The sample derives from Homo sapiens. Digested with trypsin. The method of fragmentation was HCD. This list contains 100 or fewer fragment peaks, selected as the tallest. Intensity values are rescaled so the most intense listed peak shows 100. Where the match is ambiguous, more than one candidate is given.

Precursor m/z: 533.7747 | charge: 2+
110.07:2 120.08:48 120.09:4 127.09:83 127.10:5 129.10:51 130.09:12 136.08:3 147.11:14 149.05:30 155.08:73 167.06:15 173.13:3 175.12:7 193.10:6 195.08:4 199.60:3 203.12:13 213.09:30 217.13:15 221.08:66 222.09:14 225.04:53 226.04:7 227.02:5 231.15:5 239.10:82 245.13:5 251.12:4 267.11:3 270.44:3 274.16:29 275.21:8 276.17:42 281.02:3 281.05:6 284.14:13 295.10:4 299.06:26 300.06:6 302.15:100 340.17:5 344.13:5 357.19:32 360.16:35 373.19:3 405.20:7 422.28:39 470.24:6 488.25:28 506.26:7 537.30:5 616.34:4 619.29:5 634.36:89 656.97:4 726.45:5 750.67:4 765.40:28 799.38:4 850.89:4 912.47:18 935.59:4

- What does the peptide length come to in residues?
  Residues: 9.

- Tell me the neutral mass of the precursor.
  First m/z − 1.00728, then × 2: 1065.535 Da.

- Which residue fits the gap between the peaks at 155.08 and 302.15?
  Gap: 147.07 | Match: phenylalanine (F) | Residue mass: 147.07

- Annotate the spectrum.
  y1 147.11 | y2 275.21 | y3 422.28 | y4 537.30 | y5 634.36 | y6 765.40 | y7 912.47 | b2 155.08 | b3 302.15 | y1-H2O 129.10 | y1-NH3 130.09 | y5-H2O 616.34 | b3-H2O 284.14 | a2 127.09 | a3 274.16 | PD internal 213.09 | PF-CO internal 217.13 | PF internal 245.13 | FK internal 276.17 | MPD internal 344.13 | PDF internal 360.16 | PDFK internal 488.25 | immonium F 120.08

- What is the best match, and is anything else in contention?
  * GPFMPDFKK (99%)

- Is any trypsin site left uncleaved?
  The peptide has 1, after K8.

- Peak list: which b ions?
  b2 and b3.

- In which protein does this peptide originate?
  UDP-glucuronosyltransferase 3A2 (UGT3A2, Q3SY77), residues 61 to 69.

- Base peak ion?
  m/z 302.15 is b3: the first 3 residues (GPF), charge 1+.